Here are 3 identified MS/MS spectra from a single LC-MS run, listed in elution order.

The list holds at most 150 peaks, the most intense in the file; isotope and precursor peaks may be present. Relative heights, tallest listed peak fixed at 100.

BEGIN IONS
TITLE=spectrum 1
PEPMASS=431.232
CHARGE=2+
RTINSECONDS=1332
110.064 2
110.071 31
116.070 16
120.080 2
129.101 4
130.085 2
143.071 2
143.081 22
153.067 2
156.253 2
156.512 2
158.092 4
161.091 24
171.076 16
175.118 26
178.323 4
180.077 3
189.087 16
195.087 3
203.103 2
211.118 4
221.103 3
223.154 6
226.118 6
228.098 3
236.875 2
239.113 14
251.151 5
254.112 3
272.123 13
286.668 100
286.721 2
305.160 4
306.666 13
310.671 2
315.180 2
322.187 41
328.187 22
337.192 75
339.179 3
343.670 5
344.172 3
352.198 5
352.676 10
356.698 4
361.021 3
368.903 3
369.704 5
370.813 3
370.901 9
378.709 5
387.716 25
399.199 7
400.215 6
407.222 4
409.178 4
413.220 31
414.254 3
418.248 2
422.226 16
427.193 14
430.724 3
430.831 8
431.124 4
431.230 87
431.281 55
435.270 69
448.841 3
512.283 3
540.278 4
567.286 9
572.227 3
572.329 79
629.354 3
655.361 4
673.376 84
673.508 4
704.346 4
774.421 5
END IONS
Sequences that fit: {"STTHIFR": "99%"}
PTMs: none
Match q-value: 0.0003
Annotated peaks: immonium H = 110.07, immonium F = 120.08, y1-NH3+ = 158.09, a2+ = 161.09, b2-H2O+ = 171.08, y1+ = 175.12, b2+ = 189.09, internal-TT = 203.10, internal-TH-CO = 211.12, internal-TH-H2O = 221.10, internal-HI-CO = 223.15, internal-TH = 239.11, internal-HI = 251.15, b3-H2O+ = 272.12, y4++ = 286.67, y2-NH3+ = 305.16, y2+ = 322.19, y5-H2O++ = 328.19, y5++ = 337.19, internal-THI = 352.20, y6-H2O++ = 378.71, y6++ = 387.72, a4+ = 399.20, b4-H2O+ = 409.18, y3-NH3+ = 418.25, p-H2O++ = 422.23, b4+ = 427.19, p++ = 431.23, y3+ = 435.27, a5+ = 512.28, b5+ = 540.28, y4+ = 572.33, y5-H2O+ = 655.36, y5+ = 673.38, y6+ = 774.42

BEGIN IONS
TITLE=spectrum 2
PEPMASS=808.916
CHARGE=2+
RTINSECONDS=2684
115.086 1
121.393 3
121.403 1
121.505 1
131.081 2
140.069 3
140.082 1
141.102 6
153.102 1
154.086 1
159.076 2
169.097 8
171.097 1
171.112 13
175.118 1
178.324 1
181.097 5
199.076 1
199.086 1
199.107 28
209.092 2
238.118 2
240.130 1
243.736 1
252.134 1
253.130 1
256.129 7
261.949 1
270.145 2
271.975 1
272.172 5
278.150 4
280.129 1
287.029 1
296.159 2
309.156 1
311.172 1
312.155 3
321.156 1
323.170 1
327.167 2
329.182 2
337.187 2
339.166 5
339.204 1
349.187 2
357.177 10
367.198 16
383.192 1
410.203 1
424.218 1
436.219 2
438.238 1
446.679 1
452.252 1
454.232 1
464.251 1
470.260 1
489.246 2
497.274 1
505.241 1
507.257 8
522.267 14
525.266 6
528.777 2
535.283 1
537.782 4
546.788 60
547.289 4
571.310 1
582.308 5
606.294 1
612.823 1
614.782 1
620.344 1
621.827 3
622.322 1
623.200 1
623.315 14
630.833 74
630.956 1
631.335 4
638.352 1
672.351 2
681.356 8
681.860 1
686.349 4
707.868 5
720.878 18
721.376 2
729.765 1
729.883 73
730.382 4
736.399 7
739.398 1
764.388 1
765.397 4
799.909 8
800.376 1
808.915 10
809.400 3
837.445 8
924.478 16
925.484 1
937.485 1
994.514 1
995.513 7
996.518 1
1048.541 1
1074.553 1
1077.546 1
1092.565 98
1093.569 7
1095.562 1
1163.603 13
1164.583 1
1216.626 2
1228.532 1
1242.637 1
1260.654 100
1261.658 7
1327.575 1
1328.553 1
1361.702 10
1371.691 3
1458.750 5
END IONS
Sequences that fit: {"SAPTPAPASTITPYSR": "99%"}
PTMs: none
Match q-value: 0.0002
Annotated peaks: a2+ = 131.08, internal-AP-CO = 141.10, b2+ = 159.08, internal-AP = 169.10, internal-PT-CO = 171.11, y1+ = 175.12, internal-PT-H2O = 181.10, internal-PT = 199.11, b3-H2O+ = 238.12, internal-APT-H2O = 252.13, b3+ = 256.13, internal-APT = 270.15, internal-PTP-H2O = 278.15, internal-PTP = 296.16, internal-APAS = 327.17, a4+ = 329.18, internal-PAPA = 337.19, b4-H2O+ = 339.17, b4+ = 357.18, internal-APTP = 367.20, internal-PAPAS = 424.22, b5-H2O+ = 436.22, b5+ = 454.23, internal-PTPAP = 464.25, internal-PASTI = 470.26, a6+ = 497.27, y4-NH3+ = 505.24, b6-H2O+ = 507.26, y4+ = 522.27, b6+ = 525.27, internal-PTPAPA = 535.28, y10-H2O++ = 537.78, y10++ = 546.79, y10++ M+1 = 547.29, internal-PASTIT = 571.31, y11++ = 582.31, y12-H2O++ = 621.83, y5+ = 623.32, y12++ = 630.83, y12++ M+1 = 631.34, y13-H2O++ = 672.35, y13++ = 681.36, y13++ M+1 = 681.86, y14-H2O++ = 720.88, y14-H2O++ M+1 = 721.38, y14++ = 729.88, y14++ M+1 = 730.38, y6+ = 736.40, y15++ = 765.40, p-H2O++ = 799.91, p++ = 808.92, y7+ = 837.45, y8+ = 924.48, y8+ M+1 = 925.48, b11+ = 994.51, y9+ = 995.51, y9+ M+1 = 996.52, y10-H2O+ = 1074.55, b12-H2O+ = 1077.55, y10+ = 1092.57, y10+ M+1 = 1093.57, b12+ = 1095.56, y11+ = 1163.60, y12-H2O+ = 1242.64, y12+ = 1260.65, y12+ M+1 = 1261.66, y13+ = 1361.70, y14+ = 1458.75

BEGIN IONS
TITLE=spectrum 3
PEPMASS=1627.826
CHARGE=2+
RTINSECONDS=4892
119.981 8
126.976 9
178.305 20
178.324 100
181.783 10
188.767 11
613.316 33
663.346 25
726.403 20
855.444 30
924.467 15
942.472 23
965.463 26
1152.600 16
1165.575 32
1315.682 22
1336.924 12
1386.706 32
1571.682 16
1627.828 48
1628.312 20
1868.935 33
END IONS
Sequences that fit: {"IPTTAEIESPIYAPYGSSVISINSTPNAAYK": "90%"}
PTMs: none
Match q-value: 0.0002
Annotated peaks: b6+ = 613.32, y6+ = 663.35, b7+ = 726.40, b8+ = 855.44, b9-H2O+ = 924.47, b9+ = 942.47, y9+ = 965.46, b11+ = 1152.60, y11+ = 1165.58, b12+ = 1315.68, b13+ = 1386.71, p++ = 1627.83, y18+ = 1868.94

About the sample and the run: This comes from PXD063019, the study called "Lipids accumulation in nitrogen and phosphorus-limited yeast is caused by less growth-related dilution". Organisms in this study: Yarrowia lipolytica and Rhodotorula toruloides. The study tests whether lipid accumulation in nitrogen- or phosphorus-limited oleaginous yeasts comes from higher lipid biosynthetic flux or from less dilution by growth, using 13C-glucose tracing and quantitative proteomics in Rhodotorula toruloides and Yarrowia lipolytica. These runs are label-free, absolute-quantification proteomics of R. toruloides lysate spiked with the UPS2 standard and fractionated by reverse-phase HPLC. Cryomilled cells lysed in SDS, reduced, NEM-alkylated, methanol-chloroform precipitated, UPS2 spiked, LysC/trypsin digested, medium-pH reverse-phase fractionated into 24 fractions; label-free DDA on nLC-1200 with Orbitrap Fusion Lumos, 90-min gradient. Conditions of this sample: strain: IFO0880; material: cells; method: label-free data-dependent acquisition, Orbitrap Fusion Lumos. The peptides result from digestion with trypsin. Which fragmentation method? HCD.